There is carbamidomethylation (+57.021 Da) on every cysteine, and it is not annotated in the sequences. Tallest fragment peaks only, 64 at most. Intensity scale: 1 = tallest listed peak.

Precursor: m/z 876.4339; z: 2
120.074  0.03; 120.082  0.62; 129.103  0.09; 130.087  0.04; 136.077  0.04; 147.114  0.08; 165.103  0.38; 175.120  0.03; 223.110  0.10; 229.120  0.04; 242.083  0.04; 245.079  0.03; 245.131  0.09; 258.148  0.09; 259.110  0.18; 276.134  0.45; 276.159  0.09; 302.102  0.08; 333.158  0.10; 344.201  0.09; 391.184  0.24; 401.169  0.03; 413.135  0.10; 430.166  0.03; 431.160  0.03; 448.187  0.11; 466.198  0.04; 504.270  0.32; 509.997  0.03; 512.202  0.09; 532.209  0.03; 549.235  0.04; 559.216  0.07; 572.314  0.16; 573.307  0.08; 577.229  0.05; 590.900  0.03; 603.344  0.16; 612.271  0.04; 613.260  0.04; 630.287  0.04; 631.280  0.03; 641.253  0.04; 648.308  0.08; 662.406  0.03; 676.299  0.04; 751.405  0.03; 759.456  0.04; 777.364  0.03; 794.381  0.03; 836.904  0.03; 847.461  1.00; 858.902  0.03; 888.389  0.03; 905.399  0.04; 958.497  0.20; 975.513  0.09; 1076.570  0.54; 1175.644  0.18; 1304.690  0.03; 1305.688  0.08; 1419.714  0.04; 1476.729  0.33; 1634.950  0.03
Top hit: FQGDEVTQPFVIDEK (secure)
Theoretical neutral mass: 1750.8414 Da | Matched intensity: 80% | From protein: Protocadherin beta-5 (PCDHB5, Q9Y5E4) | Location: 282-296 | Species: Homo sapiens | Measured neutral mass: 1750.853 Da
Peaks accounted for:
147.114,y1
276.159,y2
391.184,y3
504.270,y4
603.344,y5
847.461,y7
975.513,y8
1076.570,y9
1175.644,y10
1304.690,y11
1419.714,y12
276.134,b2
333.158,b3
448.187,b4
577.229,b5
676.299,b6
905.399,b8
1476.729,b13
129.103,y1-H2O
130.087,y1-NH3
258.148,y2-H2O
958.497,y8-NH3
794.381,y14-NH3(2+)
259.110,b2-NH3
430.166,b4-H2O
431.160,b4-NH3
559.216,b5-H2O
888.389,b8-NH3
549.235,a5
648.308,a6
229.120,EV internal
245.079,DE internal
245.131,PF internal
302.102,GDE internal
344.201,PFV internal
401.169,GDEV internal
572.314,PFVID internal
120.082,imm(F)

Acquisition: The sample is from Homo sapiens. Fragmentation was done with HCD.